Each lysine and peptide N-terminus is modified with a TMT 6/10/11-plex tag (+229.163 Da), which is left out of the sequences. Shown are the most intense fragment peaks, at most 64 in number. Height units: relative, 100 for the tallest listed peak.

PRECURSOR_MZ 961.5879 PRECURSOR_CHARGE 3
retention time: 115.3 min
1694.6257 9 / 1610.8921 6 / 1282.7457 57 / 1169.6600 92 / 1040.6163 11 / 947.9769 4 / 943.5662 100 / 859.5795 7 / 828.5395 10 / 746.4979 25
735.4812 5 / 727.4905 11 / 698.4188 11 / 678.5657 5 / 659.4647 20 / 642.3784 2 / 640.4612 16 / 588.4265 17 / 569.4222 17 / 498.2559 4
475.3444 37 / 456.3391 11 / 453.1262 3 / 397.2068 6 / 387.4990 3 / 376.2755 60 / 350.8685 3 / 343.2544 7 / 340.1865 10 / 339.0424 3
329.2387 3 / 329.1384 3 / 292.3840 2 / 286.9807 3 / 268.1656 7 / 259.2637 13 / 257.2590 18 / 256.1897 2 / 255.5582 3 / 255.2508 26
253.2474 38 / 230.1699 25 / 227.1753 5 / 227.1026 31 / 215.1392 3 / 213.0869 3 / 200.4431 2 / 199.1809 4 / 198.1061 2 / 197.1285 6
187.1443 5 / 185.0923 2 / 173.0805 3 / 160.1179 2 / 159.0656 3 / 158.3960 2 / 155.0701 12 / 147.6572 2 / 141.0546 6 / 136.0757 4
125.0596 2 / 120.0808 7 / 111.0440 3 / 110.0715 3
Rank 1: LLLASTDPEIIIATLETLSALVK
Confidence in the match: near certain, 99%
Explained intensity: 72%
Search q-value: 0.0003
Organism: Pisum sativum
Precursor neutral mass: 2881.742 Da
Order taken from the database: I11-T17
Fragment annotation: y_1+ = 376.2755, y_2+ = 475.3444, y_3+ = 588.4265, y_4+ = 659.4647, y_5+ = 746.4979, y_6+ = 859.5795, b_1+ = 343.2544, b_2+ = 456.3391, b_3+ = 569.4222, b_4+ = 640.4612, b_5+ = 727.4905, b_6+ = 828.5395, b_7+ = 943.5662, b_8+ = 1040.6163, b_9+ = 1169.6600, b_10+ = 1282.7457, int DP-CO = 185.0923, int TL-CO = 187.1443, int TL-H2O = 197.1285, int LL-CO = 199.1809, int DP = 213.0869, int TL = 215.1392, int PE = 227.1026, int LL = 227.1753, int PEI = 340.1865, whole tag = 230.1699

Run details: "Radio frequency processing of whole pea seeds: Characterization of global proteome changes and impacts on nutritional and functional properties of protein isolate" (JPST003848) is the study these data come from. The sample was prepared from Lathyrus oleraceus subsp. oleraceus. Conditions of this sample: material: seed protein isolate. The digest was prepared with trypsin. Recorded on Q Exactive.